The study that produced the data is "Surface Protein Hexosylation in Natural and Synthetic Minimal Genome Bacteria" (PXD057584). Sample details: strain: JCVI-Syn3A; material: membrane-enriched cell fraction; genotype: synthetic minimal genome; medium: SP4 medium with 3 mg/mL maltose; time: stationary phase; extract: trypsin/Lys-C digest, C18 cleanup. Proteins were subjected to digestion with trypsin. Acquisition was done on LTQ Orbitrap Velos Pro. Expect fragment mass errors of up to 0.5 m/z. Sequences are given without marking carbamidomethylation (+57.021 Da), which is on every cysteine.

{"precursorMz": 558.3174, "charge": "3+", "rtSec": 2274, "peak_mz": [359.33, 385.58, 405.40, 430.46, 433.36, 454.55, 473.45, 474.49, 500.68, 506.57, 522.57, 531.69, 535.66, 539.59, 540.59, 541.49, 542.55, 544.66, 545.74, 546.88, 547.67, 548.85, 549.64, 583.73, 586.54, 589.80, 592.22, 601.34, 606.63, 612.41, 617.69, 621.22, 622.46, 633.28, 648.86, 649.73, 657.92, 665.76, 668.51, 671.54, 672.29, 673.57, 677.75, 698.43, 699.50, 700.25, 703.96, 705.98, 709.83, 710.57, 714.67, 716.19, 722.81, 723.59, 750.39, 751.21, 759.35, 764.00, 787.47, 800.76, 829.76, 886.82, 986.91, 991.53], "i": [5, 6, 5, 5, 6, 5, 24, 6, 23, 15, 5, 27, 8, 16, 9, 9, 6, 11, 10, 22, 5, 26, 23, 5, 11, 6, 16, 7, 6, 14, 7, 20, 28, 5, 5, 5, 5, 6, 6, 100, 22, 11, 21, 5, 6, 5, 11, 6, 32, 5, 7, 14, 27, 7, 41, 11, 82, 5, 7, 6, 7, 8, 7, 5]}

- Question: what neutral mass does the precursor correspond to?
  Take the m/z, subtract 1.00728, multiply what remains by 3, and you get 1671.930 Da.

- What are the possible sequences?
  GVYLKPDLNSLNIAR, probability 99%

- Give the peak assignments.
  359.33 -> y3, 433.36 -> b4, 473.45 -> y4, 474.49 -> y4 M+1, 506.57 -> y13^3+, 535.66 -> b10-H2O^2+, 539.59 -> y14^3+, 544.66 -> b10^2+, 586.54 -> y5, 621.22 -> y11^2+, 673.57 -> y6, 677.75 -> y12^2+, 714.67 -> b13^2+, 750.39 -> b14^2+, 759.35 -> y13^2+, 787.47 -> y7, 886.82 -> b8

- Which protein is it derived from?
  YlxR domain-containing protein (TS59_0388, A0AAE2EI00, Mycoplasma mycoides), residues 50 to 64.

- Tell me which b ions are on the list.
  b4, b8, b10, b13 and b14.

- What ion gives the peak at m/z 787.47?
  m/z 787.47 is labelled y7, which refers to the last 7 residues (NSLNIAR), charge 1+.

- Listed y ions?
  y3, y4, y5, y6, y7, y11, y12, y13 and y14.